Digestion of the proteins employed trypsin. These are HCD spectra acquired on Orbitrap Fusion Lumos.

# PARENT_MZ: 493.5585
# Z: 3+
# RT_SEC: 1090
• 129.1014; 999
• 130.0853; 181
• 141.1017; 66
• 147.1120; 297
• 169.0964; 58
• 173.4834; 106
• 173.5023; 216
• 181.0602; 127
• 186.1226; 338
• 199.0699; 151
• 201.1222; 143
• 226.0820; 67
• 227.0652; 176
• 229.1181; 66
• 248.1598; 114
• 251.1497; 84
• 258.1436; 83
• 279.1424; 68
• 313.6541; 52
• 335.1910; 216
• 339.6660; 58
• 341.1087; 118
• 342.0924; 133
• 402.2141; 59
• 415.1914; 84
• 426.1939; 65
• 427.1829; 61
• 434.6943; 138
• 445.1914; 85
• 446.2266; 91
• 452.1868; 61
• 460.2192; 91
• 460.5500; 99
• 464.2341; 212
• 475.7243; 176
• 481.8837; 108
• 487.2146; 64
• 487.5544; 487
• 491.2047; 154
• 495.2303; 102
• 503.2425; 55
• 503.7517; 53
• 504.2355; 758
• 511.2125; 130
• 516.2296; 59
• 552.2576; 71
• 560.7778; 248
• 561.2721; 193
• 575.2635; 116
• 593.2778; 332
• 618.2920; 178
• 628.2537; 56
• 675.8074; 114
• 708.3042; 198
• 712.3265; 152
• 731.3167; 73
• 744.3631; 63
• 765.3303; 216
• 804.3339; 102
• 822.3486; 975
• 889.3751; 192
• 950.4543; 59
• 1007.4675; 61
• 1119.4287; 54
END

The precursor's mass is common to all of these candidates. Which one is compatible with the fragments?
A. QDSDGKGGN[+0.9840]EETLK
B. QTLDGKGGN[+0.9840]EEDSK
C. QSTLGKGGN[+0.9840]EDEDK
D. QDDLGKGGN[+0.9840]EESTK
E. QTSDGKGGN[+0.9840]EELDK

D, that is, QDDLGKGGN[+0.9840]EESTK.

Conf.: 0.99
Matched peaks:
- y1-H2O, 129.1014
- y1-NH3, 130.0853
- y1, 147.1120
- internal GK, 186.1226
- internal DL-CO, 201.1222
- b2-H2O, 226.0820
- b2-NH3, 227.0652
- internal DL, 229.1181
- y2, 248.1598
- y3, 335.1910
- b3-H2O, 341.1087
- b3-NH3, 342.0924
- b9-H2O^2+, 434.6943
- y4-H2O, 446.2266
- y4, 464.2341
- y9^2+, 475.7243
- prec-H2O^3+, 487.5544
- y10-H2O^2+, 495.2303
- y10^2+, 504.2355
- b5-H2O, 511.2125
- y11-NH3^2+, 552.2576
- y11^2+, 560.7778
- y5-H2O, 575.2635
- y5, 593.2778
- y12^2+, 618.2920
- y13^2+, 675.8074
- y6, 708.3042
- y7, 765.3303
- y8-H2O, 804.3339
- y8, 822.3486
- y9, 950.4543
- y10, 1007.4675